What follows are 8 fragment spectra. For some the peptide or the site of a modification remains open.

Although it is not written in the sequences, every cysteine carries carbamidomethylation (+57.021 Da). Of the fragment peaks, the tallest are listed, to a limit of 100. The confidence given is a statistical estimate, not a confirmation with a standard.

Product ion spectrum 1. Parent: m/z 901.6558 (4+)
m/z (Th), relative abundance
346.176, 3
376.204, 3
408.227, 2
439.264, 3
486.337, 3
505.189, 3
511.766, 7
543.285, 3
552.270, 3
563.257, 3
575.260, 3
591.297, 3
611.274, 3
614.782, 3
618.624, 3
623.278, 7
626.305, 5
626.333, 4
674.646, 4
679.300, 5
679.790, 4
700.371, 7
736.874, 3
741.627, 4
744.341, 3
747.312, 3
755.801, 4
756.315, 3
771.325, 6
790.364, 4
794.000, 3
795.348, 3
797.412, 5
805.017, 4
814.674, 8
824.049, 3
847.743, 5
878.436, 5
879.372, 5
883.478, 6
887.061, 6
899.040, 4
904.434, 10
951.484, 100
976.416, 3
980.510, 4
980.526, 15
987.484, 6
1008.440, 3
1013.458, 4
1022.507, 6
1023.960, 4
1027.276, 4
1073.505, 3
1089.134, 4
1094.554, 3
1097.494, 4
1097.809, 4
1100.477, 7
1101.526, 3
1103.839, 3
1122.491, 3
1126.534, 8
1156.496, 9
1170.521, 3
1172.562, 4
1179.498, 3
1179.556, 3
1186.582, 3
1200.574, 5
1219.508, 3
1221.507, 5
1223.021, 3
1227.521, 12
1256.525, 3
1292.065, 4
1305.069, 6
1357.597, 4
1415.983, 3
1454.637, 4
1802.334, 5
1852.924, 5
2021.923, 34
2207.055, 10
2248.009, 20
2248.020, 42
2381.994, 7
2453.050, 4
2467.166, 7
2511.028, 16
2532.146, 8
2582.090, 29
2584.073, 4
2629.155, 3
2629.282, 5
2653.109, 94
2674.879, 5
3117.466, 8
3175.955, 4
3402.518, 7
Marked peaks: 511.766 y12 2+; 700.371 y8; 797.412 y9; 951.484 y11; 1022.507 y12; 1179.556 y25-H2O 2+; 2021.923 y22; 2248.020 y24; 2511.028 b24; 2582.090 b25; 2653.109 b26
Peptide candidates:
1. AEPEKSEGAAEEQPEPAPAPEQEAAAPGPAAGGEAPK with a calcium ion in place of two protons (+37.947 Da); the site is not settled, probability 0.40
2. something else, probability 0.60

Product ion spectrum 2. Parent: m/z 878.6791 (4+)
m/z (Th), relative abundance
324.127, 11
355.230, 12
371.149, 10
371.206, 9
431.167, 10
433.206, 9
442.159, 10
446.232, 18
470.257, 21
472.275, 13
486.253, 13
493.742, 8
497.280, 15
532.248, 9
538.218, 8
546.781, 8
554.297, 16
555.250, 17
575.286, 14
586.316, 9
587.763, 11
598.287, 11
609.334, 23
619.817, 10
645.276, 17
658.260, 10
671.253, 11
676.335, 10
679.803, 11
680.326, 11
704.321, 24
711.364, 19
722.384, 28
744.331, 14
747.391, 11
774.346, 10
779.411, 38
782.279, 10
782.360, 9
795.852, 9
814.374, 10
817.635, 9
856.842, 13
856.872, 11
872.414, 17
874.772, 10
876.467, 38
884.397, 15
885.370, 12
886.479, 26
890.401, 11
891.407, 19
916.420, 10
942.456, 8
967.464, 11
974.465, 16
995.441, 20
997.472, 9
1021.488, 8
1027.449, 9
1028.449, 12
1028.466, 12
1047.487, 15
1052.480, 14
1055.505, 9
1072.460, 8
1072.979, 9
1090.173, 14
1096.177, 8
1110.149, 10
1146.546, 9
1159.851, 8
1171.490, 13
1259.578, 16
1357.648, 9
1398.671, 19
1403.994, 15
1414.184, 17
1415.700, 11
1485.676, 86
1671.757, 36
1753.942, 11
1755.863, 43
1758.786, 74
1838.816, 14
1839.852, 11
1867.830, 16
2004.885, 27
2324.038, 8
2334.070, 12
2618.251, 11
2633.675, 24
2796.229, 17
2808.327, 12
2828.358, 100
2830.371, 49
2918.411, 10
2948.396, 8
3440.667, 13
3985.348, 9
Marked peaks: 355.230 b3; 470.257 b4; 472.275 y4; 609.334 y5; 872.414 y23 3+; 884.397 y7; 997.472 y8; 1055.505 b11; 1259.578 y10; 1414.184 y25 2+
Peptide candidates:
1. LLQDSGAPDGTLNIIHGQHDAVN[Deamidated]FICDHPDIK, probability 0.35
2. LLQDSGAPDGTLN[Deamidated]IIHGQHDAVNFICDHPDIK, probability 0.30
3. LLQDSGAPDGTLNIIHGQ[Deamidated]HDAVNFICDHPDIK, probability 0.15
4. something else, probability 0.20

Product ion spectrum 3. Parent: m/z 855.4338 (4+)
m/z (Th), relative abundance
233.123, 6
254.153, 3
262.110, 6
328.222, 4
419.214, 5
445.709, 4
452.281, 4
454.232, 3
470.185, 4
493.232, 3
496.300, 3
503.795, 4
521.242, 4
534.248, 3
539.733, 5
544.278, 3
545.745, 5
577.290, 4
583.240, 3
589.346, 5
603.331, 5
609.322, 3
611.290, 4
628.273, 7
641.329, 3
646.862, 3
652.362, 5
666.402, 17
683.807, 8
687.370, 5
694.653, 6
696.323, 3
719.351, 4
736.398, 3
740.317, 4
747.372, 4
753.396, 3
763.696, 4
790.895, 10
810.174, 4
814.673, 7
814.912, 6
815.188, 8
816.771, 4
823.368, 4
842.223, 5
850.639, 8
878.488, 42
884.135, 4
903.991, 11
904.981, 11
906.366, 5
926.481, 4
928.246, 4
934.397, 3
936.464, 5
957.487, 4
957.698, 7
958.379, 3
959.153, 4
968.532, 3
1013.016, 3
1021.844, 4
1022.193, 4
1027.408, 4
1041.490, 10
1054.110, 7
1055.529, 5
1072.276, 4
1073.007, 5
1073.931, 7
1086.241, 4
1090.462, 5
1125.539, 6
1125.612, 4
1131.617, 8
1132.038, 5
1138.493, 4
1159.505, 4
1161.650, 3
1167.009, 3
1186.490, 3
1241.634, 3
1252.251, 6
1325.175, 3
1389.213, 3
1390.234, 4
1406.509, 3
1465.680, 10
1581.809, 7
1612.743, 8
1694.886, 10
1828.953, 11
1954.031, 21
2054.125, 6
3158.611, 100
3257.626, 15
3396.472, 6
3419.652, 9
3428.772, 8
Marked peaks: 454.232 PDGIA internal; 496.300 y4; 503.795 y9 2+; 544.278 b5; 666.402 y6; 790.895 y15 2+; 814.673 y31 4+; 878.488 y8; 903.991 y17 2+; 959.153 y27 3+; 968.532 y18-H2O 2+; 1138.493 b11; 1465.680 b14; 1612.743 b15; 1954.031 y18; 3158.611 y30
Peptide candidates:
1. YPPSVVESDAADIVFLIDSSDAVKPDGIAHIR and a sodium ion in place of a proton (+21.982 Da), position not fixed by the fragments, probability 0.40
2. something else, probability 0.60

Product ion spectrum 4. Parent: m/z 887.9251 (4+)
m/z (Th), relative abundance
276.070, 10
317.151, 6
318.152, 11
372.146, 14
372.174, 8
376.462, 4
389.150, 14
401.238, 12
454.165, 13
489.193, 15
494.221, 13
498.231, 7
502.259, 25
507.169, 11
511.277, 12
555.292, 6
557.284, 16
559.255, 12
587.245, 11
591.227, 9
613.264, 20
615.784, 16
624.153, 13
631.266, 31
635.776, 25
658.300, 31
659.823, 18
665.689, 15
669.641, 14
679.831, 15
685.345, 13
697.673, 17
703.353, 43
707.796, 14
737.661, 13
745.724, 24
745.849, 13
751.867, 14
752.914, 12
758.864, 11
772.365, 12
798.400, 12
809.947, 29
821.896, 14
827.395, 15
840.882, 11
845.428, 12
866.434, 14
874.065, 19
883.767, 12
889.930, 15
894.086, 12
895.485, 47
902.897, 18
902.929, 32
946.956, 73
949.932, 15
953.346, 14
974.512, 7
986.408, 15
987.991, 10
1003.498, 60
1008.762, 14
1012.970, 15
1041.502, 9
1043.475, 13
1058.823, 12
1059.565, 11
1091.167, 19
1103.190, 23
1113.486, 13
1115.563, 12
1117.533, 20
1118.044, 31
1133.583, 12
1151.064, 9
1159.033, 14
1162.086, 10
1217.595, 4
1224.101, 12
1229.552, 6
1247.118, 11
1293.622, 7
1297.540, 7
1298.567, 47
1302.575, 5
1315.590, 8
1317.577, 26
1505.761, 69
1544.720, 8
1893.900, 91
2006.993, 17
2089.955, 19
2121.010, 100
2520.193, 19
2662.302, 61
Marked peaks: 389.150 LN[Deamidated]C internal; 502.259 y13 3+; 557.284 y4; 658.300 b13 2+; 703.353 y12 2+; 827.395 b8; 895.485 y7; 946.956 y16 2+; 1003.498 y17 2+; 1043.475 b10; 1115.563 y9-H2O; 1117.533 y19 2+; 1118.044 y19 2+ iso1; 1133.583 y9; 1297.540 b13-H2O; 1298.567 b13-NH3; 1315.590 b13; 2121.010 y18
Peptide candidates:
1. IESSSSHVSEGQSLDLN[Deamidated]CLVSGQTHPQISWHK, probability 0.35
2. IESSSSHVSEGQSLDLNCLVSGQ[Deamidated]THPQISWHK, probability 0.30
3. something else, probability 0.35

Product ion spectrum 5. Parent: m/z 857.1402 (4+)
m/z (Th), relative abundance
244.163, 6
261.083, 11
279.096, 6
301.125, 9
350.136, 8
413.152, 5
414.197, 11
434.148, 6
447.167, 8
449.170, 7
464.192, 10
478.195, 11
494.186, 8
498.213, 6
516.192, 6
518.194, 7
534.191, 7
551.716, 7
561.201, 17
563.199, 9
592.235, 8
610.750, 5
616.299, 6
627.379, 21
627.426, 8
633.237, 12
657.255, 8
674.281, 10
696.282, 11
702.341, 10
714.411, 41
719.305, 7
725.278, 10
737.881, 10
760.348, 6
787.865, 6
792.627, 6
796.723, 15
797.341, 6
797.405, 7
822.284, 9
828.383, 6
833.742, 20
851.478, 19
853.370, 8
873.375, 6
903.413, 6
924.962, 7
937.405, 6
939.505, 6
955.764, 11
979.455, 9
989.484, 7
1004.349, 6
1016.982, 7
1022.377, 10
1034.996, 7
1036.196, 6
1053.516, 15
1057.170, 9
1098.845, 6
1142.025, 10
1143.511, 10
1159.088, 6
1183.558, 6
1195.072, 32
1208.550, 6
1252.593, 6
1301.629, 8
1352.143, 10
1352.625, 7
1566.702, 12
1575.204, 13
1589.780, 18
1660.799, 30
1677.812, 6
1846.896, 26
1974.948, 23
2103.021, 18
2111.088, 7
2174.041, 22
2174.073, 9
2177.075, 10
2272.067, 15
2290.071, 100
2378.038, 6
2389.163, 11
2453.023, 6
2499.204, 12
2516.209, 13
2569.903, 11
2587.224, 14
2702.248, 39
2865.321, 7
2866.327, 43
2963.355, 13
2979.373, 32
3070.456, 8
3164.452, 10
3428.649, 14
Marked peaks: 350.136 YDA internal; 414.197 DAQV internal; 447.167 b3; 464.192 WNY internal; 478.195 YDAQ internal; 616.299 y15 3+; 627.379 y5; 714.411 y6; 737.881 y12 2+; 796.723 y20 3+; 822.284 b6-NH3; 851.478 y7; 955.764 y24 3+; 979.455 y16-NH3 2+; 1098.845 y27 3+; 1589.780 y13; 1660.799 y14; 1846.896 y15; 1974.948 y16; 2103.021 y17; 2174.041 y18; 2272.067 y19-NH3; 2499.204 y21-NH3; 2516.209 y21; 2587.224 y22; 2702.248 y23; 2865.321 y24; 2979.373 y25
Peptide candidates:
1. MEWNYDAQVN[Deamidated]AQQWADKCTFSHSPIELR, probability 0.50
2. MEWNYDAQ[Deamidated]VNAQQWADKCTFSHSPIELR, probability 0.20
3. MEWNYDAQVNAQQWADKCTFSHSPIELR selected as M+1, probability 0.10
4. MEWN[Deamidated]YDAQVNAQQWADKCTFSHSPIELR, probability 0.10
Source protein: Cysteine-rich secretory protein 1 (Crisp1, Q03401)

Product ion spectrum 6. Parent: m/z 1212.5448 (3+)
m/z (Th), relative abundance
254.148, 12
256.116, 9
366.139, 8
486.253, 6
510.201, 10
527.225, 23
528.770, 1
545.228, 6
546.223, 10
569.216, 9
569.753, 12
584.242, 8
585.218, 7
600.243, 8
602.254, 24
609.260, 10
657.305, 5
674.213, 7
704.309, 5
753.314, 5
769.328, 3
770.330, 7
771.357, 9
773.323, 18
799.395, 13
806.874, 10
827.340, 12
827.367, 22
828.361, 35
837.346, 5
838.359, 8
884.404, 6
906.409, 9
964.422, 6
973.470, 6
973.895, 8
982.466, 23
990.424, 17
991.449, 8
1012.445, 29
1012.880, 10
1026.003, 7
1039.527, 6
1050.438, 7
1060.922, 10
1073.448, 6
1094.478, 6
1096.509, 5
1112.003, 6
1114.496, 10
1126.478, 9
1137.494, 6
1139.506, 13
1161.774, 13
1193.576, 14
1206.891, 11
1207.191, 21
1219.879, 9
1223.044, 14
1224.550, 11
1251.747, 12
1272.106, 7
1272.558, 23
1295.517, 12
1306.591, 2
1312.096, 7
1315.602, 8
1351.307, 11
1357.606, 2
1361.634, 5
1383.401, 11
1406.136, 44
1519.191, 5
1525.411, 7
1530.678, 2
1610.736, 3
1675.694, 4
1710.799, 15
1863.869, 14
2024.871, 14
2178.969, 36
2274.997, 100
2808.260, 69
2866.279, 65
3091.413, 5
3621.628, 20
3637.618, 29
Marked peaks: 254.148 PGV internal; 527.225 b6-H2O; 545.228 b6; 584.242 b7-H2O; 585.218 b7-NH3; 602.254 b7; 657.305 y5; 753.314 b9-NH3; 769.328 y6-NH3; 770.330 b9; 827.367 b10; 837.346 y15 2+; 906.409 b11-H2O; 990.424 y8; 1012.445 y19 2+; 1094.478 b13; 1137.494 y9; 1223.044 y24 2+; 1361.634 b16; 1863.869 b22; 2274.997 y22; 2866.279 y29; 3091.413 y32
Peptide candidates:
1. GSQGSQGPAGPP[Oxidation]GPP[Oxidation]GPPGPPGVSGGGYDFGFEGDFYR, probability 0.20
2. GSQGSQGPAGPP[Oxidation]GPPGPP[Oxidation]GPPGVSGGGYDFGFEGDFYR, probability 0.15
3. something else, probability 0.65

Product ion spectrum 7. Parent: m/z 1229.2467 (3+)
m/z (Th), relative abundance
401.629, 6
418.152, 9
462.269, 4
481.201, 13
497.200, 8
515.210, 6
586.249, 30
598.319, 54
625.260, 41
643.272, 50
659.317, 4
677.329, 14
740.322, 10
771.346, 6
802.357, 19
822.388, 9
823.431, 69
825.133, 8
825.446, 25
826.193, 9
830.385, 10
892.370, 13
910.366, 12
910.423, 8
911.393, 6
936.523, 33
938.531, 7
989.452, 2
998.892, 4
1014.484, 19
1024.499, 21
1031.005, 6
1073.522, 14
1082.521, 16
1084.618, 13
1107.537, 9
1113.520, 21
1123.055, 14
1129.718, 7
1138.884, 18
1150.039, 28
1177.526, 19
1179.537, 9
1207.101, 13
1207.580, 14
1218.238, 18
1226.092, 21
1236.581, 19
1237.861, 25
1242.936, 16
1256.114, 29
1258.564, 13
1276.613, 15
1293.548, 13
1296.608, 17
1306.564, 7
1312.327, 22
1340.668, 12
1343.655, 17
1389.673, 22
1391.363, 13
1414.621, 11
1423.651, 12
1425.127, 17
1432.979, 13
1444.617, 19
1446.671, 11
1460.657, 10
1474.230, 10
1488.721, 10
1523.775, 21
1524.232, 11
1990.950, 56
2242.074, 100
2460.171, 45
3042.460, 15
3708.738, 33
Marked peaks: 418.152 b5; 497.200 b6-H2O; 515.210 b6; 586.249 b7; 598.319 y5; 625.260 b8-H2O; 643.272 b8; 677.329 PQPPQE internal; 740.322 b9; 823.431 y7; 892.370 b11-H2O; 936.523 y8; 1024.499 y19 2+; 1150.039 y22 2+; 1177.526 b14; 1444.617 b17; 1990.950 y18; 2242.074 y21
Peptide candidates:
1. TGDSGPAGPP[Oxidation]GPP[Oxidation]GP[Oxidation]PGPPGPPSGGYDFSFLPQPPQEK, probability 0.15
2. TGDSGPAGPP[Oxidation]GP[Oxidation]PGPP[Oxidation]GPPGPPSGGYDFSFLPQPPQEK, probability 0.15
3. something else, probability 0.70

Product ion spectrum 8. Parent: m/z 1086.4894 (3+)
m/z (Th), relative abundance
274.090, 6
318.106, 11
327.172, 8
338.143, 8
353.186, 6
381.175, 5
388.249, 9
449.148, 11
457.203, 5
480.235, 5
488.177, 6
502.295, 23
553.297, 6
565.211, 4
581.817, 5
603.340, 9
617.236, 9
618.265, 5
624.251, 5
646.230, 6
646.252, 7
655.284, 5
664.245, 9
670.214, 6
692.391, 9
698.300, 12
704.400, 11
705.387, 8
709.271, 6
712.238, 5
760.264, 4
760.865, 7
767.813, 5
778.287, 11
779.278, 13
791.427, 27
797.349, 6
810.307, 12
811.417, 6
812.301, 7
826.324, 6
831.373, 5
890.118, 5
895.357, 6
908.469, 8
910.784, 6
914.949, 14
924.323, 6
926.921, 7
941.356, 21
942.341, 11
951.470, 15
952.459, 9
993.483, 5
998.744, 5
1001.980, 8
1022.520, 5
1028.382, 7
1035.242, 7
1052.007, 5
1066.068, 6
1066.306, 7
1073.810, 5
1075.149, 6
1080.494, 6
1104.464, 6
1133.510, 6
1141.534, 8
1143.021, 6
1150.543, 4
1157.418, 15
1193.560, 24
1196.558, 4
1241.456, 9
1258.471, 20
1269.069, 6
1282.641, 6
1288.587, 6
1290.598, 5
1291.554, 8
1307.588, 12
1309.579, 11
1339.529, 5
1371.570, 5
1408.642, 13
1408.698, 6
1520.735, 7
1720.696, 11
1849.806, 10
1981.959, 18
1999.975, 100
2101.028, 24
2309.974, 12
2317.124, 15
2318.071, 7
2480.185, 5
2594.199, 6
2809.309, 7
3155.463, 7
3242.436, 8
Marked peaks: 318.106 b3; 381.175 PGPE internal; 388.249 y3; 449.148 b4; 457.203 VN[Deamidated]NQ internal; 502.295 y4; 603.340 y5; 646.230 b6-H2O; 664.245 b6; 704.400 y6; 760.264 b7-H2O; 760.865 y13 2+; 778.287 b7; 791.427 y7; 914.949 y16-NH3 2+; 924.323 b8-NH3; 941.356 b8; 951.470 y8; 1028.382 b9; 1080.494 parent-H2O 3+; 1150.543 y21-NH3 2+; 1157.418 b10; 1193.560 y10; 1241.456 b11-NH3; 1258.471 b11; 1288.587 y23-H2O 2+; 1290.598 y11-H2O; 1291.554 y11-NH3; 1520.735 y13; 1720.696 b16-NH3; 1981.959 y18-H2O; 1999.975 y18; 2101.028 y19; 2317.124 y21; 2480.185 y22; 2594.199 y23; 2809.309 y25
Peptide candidates:
1. DAMMSQNYSETPGPEVIVN[Deamidated]NQCSTTNLQK, probability 0.80
2. DAMMSQNYSETPGPEVIVNNQ[Deamidated]CSTTNLQK, probability 0.10
Source protein: A-kinase anchor protein 4 (Akap4, Q60662)

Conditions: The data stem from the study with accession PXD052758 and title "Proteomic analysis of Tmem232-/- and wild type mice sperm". The sample is from Mus musculus. The study asks how loss of the transmembrane protein TMEM232 causes immotile, malformed sperm and male infertility in mice. Sperm from caudal epididymides of three Tmem232 knockout and three wild-type adult mice were compared by TMT-labelled quantitative proteomics. Sperm lysed in 8 M urea with protease inhibitors, sonicated, BCA-quantified, trypsin-digested, TMT-labelled; UPLC coupled to timsTOF Pro; MaxQuant search against UniProt mouse. The digest was prepared with trypsin. Recorded on timsTOF Pro. Charge deconvolution was applied to those fragments whose charge was readable.